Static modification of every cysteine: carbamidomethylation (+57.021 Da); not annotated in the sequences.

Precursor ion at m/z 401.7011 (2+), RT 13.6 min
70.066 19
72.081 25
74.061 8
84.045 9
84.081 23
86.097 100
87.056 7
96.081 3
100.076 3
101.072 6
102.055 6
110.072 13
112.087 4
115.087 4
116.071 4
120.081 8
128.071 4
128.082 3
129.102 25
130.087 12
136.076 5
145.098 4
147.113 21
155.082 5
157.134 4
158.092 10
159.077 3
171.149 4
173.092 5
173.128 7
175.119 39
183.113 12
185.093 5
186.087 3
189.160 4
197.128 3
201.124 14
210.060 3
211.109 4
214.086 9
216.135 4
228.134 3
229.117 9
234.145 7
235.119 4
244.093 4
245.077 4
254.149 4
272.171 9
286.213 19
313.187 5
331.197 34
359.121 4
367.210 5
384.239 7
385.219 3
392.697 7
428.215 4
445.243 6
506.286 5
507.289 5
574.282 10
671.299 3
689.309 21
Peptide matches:
1. LDENPSK (0.99)
Theoretical neutral mass: 801.3868 Da; Error: +1.0 ppm; Intensity explained: 57%; Cleavages seen: 6 of 6; Source protein: FERM domain-containing protein (tln-1, G5EGK1)
Annotated peaks: 70.066 [imm. P], 84.045 [imm. E-H2O], 84.081 [imm. K-NH3], 86.097 [imm. L/I], 87.056 [imm. N], 102.055 [imm. E], 129.102 [y(1)-H2O], 130.087 [y(1)-NH3], 147.113 [y(1)], 185.093 [int PS], 201.124 [a(2)], 211.109 [b(2)-H2O], 216.135 [y(2)-H2O], 229.117 [b(2)], 234.145 [y(2)], 244.093 [int EN], 245.077 [int DE], 313.187 [y(3)-H2O], 331.197 [y(3)], 359.121 [int DEN], 392.697 [p-H2O 2+], 428.215 [y(4)-NH3], 445.243 [y(4)], 574.282 [y(5)], 671.299 [y(6)-H2O], 689.309 [y(6)]

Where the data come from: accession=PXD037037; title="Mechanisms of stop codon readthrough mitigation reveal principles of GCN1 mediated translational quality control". Species in the dataset: Caenorhabditis elegans and Homo sapiens. Digestion enzyme: trypsin. Acquisition details: instrument Q Exactive HF, fragmentation HCD.